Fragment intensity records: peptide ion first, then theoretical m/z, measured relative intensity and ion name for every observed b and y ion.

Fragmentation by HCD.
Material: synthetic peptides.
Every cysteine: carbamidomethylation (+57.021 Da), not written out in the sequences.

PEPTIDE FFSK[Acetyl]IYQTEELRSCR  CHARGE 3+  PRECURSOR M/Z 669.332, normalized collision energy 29
```
	175.119 / 2% = y1+
	295.144 / 11% = b2+
	346.187 / 2% = y5++
	382.176 / 2% = b3+
	410.708 / 1% = y6++
	422.182 / 2% = y3+
	525.753 / 4% = y8++
	552.282 / 2% = b4+
	589.783 / 8% = y9++
	671.314 / 60% = y10++
	691.367 / 1% = y5+
	727.856 / 52% = y11++
	812.909 / 21% = y12++
	856.425 / 100% = y13++
	929.959 / 10% = y14++
```

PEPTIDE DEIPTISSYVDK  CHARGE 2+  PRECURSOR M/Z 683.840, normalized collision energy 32
```
	147.113 / 5% = y1+
	245.077 / 88% = b2+
	262.140 / 6% = y2+
	358.161 / 4% = b3+
	361.208 / 4% = y3+
	505.264 / 44% = y9++
	524.271 / 6% = y4+
	561.806 / 3% = y10++
	611.304 / 9% = y5+
	698.336 / 23% = y6+
	811.420 / 20% = y7+
	912.467 / 21% = y8+
	1009.520 / 100% = y9+
	1122.604 / 3% = y10+
```

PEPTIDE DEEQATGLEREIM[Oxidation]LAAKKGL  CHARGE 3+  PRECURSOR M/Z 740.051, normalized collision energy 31
```
	132.102 / 10% = y1+
	189.123 / 2% = y2+
	245.077 / 100% = b2+
	294.197 / 2% = y6++
	317.218 / 45% = y3+
	350.739 / 4% = y7++
	374.119 / 47% = b3+
	424.257 / 8% = y8++
	445.313 / 17% = y4+
	480.799 / 4% = y9++
	502.178 / 23% = b4+
	516.350 / 17% = y5+
	573.215 / 24% = b5+
	587.388 / 16% = y6+
	623.371 / 12% = y11++
	629.781 / 4% = b11++
	674.263 / 6% = b6+
	687.892 / 19% = y12++
	700.472 / 11% = y7+
	744.434 / 16% = y13++
	772.945 / 69% = y14++
	823.469 / 98% = y15++
	847.507 / 14% = y8+
	858.987 / 95% = y16++
	923.017 / 36% = y17++
	987.538 / 22% = y18++
	1258.555 / 4% = b11+
```

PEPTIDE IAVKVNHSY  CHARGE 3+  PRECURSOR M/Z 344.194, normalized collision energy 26
```
	182.081 / 17% = y1+
	185.128 / 9% = b2+
	269.113 / 20% = y2+
	374.193 / 54% = y6++
	406.172 / 9% = y3+
	423.727 / 27% = y7++
	459.246 / 100% = y8++
	520.215 / 12% = y4+
	619.283 / 34% = y5+
	747.378 / 49% = y6+
```

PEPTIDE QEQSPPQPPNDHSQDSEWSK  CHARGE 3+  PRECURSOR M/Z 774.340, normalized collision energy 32
```
	147.113 / 4% = y1+
	234.145 / 10% = y2+
	258.108 / 16% = b2+
	386.167 / 9% = b3+
	420.224 / 11% = y3+
	473.199 / 6% = b4+
	552.241 / 4% = y9++
	636.299 / 8% = y5+
	666.776 / 2% = y11++
	667.305 / 2% = b6+
	715.303 / 11% = y12++
	751.326 / 3% = y6+
	763.829 / 100% = y13++
	795.363 / 3% = b7+
	876.385 / 14% = y15++
	879.384 / 2% = y7+
	924.911 / 74% = y16++
	966.416 / 5% = y8+
	968.427 / 14% = y17++
	1032.456 / 2% = y18++
	1103.475 / 8% = y9+
	1218.502 / 2% = y10+
	1429.598 / 4% = y12+
	1526.651 / 8% = y13+
```

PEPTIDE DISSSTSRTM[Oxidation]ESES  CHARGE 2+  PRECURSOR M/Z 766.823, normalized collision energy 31
```
	229.118 / 100% = b2+
	235.092 / 17% = y2+
	316.150 / 40% = b3+
	606.264 / 16% = b11++
	834.395 / 36% = b8+
	855.351 / 17% = y7+
	935.443 / 14% = b9+
	942.383 / 31% = y8+
	1043.431 / 26% = y9+
	1082.478 / 28% = b10+
	1130.463 / 44% = y10+
	1211.521 / 30% = b11+
	1217.495 / 46% = y11+
	1298.553 / 19% = b12+
	1304.527 / 80% = y12+
```

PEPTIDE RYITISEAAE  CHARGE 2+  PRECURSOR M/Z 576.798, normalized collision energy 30
```
	148.060 / 72% = y1+
	219.098 / 62% = y2+
	290.135 / 16% = y3+
	432.235 / 14% = b7++
	433.256 / 9% = b3+
	467.753 / 13% = b8++
	534.303 / 11% = b4+
	647.388 / 39% = b5+
	734.420 / 13% = b6+
	863.462 / 100% = b7+
	934.499 / 88% = b8+
	1005.536 / 52% = b9+
```

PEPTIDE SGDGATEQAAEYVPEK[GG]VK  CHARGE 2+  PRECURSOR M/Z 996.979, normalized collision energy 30
```
	145.061 / 1% = b2+
	147.113 / 2% = y1+
	246.181 / 4% = y2+
	260.088 / 3% = b3+
	317.109 / 3% = b4+
	388.146 / 7% = b5+
	488.319 / 9% = y3+
	489.194 / 4% = b6+
	617.362 / 2% = y4+
	618.237 / 6% = b7+
	714.414 / 100% = y5+
	746.295 / 6% = b8+
	813.483 / 17% = y6+
	817.332 / 8% = b9+
	888.369 / 4% = b10+
	976.546 / 16% = y7+
	1017.412 / 4% = b11+
	1105.589 / 15% = y8+
	1176.626 / 22% = y9+
	1180.475 / 3% = b12+
	1247.663 / 17% = y10+
	1279.544 / 2% = b13+
	1375.722 / 7% = y11+
	1504.764 / 5% = y12+
	1605.812 / 3% = y13+
```

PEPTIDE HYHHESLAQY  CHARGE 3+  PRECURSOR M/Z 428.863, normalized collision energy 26
```
	182.081 / 48% = y1+
	288.127 / 2% = b4++
	301.130 / 5% = b2+
	352.649 / 11% = b5++
	396.165 / 39% = b6++
	438.188 / 3% = b3+
	452.707 / 65% = b7++
	488.225 / 100% = b8++
	552.255 / 27% = b9++
	575.247 / 3% = b4+
	704.290 / 4% = b5+
	791.322 / 3% = b6+
	904.406 / 3% = b7+
	975.443 / 11% = b8+
```

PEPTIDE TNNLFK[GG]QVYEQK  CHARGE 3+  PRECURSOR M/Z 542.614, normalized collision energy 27
```
	147.113 / 18% = y1+
	216.098 / 40% = b2+
	275.171 / 23% = y2+
	284.142 / 5% = y4++
	330.141 / 25% = b3+
	333.676 / 4% = y5++
	404.214 / 19% = y3+
	443.225 / 27% = b4+
	480.749 / 6% = b7++
	518.775 / 29% = y7++
	567.277 / 100% = y4+
	590.293 / 12% = b5+
	592.309 / 37% = y8++
	648.851 / 22% = y9++
	666.346 / 69% = y5+
	676.336 / 5% = b10++
	705.872 / 25% = y10++
	762.894 / 16% = y11++
	794.404 / 46% = y6+
	832.431 / 6% = b6+
	960.490 / 6% = b7+
	1036.542 / 13% = y7+
	1183.611 / 11% = y8+
```

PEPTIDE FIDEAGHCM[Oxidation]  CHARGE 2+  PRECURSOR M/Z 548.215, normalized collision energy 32
```
	166.053 / 7% = y1+
	261.160 / 17% = b2+
	326.084 / 17% = y2+
	376.187 / 9% = b3+
	463.143 / 16% = y3+
	505.229 / 2% = b4+
	520.164 / 22% = y4+
	591.201 / 26% = y5+
	720.244 / 16% = y6+
	835.271 / 100% = y7+
	948.355 / 11% = y8+
```

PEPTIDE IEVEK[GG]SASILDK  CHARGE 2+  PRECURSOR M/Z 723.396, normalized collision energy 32
```
	147.113 / 19% = y1+
	243.134 / 100% = b2+
	262.140 / 38% = y2+
	342.202 / 16% = b3+
	375.224 / 34% = y3+
	471.245 / 16% = b4+
	552.798 / 12% = y9++
	575.340 / 21% = y5+
	602.333 / 34% = y10++
	646.377 / 21% = y6+
	666.854 / 11% = y11++
	713.383 / 4% = b5+
	733.409 / 76% = y7+
	800.415 / 3% = b6+
	958.484 / 7% = b8+
	975.547 / 49% = y8+
	1104.589 / 52% = y9+
	1203.658 / 52% = y10+
	1332.701 / 10% = y11+
```